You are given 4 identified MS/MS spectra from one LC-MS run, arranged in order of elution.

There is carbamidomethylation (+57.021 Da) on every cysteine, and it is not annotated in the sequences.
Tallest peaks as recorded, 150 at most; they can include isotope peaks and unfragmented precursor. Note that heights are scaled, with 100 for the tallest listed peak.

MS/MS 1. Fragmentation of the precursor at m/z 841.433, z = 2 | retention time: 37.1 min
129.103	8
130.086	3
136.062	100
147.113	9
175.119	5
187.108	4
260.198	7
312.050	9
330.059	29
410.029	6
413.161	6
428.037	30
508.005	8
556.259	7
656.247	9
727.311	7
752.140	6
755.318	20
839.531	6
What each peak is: b7 at 755.318; b6 at 656.247; y1 at 147.113; y1-H2O at 129.103; y2 at 260.198; b4 at 413.161; y1-NH3 at 130.086
Sequences that fit:
* SGMHQDVPKDDVIIK | 0.90
Monoisotopic mass: 1680.8505 Da
Intensity explained: 22%

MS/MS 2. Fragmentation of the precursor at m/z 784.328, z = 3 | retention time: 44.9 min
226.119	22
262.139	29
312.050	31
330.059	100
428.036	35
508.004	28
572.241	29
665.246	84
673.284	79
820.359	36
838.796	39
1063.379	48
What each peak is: b10++ at 665.246; b6 at 673.284; b8 at 1063.379; b13++ at 838.796; b7 at 820.359; y2 at 262.139
Sequences that fit:
* TREGNDFY(ph)HEMTDSNVIDK | 0.90
Monoisotopic mass: 2349.9573 Da
Intensity explained: 56%
Protein: ATP synthase subunit beta (atpD, A6TG36)

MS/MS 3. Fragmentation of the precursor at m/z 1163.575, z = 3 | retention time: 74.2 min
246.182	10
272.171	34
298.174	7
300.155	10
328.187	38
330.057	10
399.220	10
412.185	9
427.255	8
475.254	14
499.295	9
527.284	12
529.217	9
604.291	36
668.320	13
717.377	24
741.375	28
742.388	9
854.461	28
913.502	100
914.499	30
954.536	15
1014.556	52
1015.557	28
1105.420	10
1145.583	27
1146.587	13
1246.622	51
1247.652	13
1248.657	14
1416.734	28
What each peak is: y9 at 913.502; y10 at 1014.556; y12 at 1246.622; b3 at 328.187; y6 at 604.291; y9 isotope at 914.499; y14 at 1416.734; b7 at 741.375; y10 isotope at 1015.557; b8 at 854.461; y11 at 1145.583; y7 at 717.377; y5 at 475.254; y11 isotope at 1146.587; y2 at 246.182; int. LEG at 300.155; b4 at 427.255; int. TPV at 298.174
Sequences that fit:
* LVDVAQDLVVTEDDCGTLEGITMTPVIEGGDVK | 0.90
Monoisotopic mass: 3487.6950 Da
Intensity explained: 76%
Protein: DNA-directed RNA polymerase subunit beta' (rpoC, A6TGP1)

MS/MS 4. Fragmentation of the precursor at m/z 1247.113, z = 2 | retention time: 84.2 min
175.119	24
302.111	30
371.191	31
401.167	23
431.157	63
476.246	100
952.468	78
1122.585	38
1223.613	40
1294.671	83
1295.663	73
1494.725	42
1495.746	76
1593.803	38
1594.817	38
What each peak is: y4 at 476.246; y12 at 1294.671; y8 at 952.468; y12 isotope at 1295.663; b3 at 431.157; y14 at 1494.725; y11 at 1223.613; y15 at 1593.803; y10 at 1122.585; y15 isotope at 1594.817; int. VGVD at 371.191; b2 at 302.111; y1 at 175.119; int. DEVG at 401.167
Sequences that fit:
* WDEVGVDVVAEATGIFLTDETAR | 0.90
Monoisotopic mass: 2492.2071 Da
Intensity explained: 90%

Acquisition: Sampled organism(s): Klebsiella pneumoniae. Experimental condition: extract: phosphopeptide enrichment. Proteins were subjected to digestion with trypsin. Instrument used: TripleTOF 5600.